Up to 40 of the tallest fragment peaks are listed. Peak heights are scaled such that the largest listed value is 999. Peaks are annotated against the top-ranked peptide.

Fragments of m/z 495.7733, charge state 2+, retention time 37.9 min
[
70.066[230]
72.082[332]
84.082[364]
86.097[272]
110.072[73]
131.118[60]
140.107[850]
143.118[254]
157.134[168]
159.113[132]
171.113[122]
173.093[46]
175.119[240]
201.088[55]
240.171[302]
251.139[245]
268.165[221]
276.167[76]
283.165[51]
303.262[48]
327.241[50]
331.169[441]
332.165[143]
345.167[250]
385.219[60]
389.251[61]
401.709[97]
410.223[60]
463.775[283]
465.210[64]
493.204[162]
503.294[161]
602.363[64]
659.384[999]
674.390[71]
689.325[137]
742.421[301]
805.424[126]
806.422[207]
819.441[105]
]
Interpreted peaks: y1+ +R at 175.12, y2+ +T at 276.17, y3+ +I at 389.25, y4+ +N at 503.29, y5+ +V at 602.36, precursor-CH4SO++ at 463.78, immonium V at 72.08, immonium K-NH3 at 84.08, immonium L/I at 86.10
Peptide: [Acetyl]-M[Oxidation]AKVNITR
Estimated confidence: confident, 99%
Competing matches: none close
Chemical formula: C41H75N13O13S; Calculated monoisotopic mass: 989.5328 Da; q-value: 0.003; Protein match: WD and tetratricopeptide repeats protein 1 (WDTC1, Q8N5D0); Position in protein: 1-8; Order not shown by the fragments: M1-K3

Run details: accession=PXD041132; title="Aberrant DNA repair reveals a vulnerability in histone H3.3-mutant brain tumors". Taxonomy: Homo sapiens. Recorded for this sample: strain: U2OS; material: cells (histone gel bands from total extract). Digestion protease: trypsin. The fragmentation method was HCD, and the measurements were made on Q Exactive HF.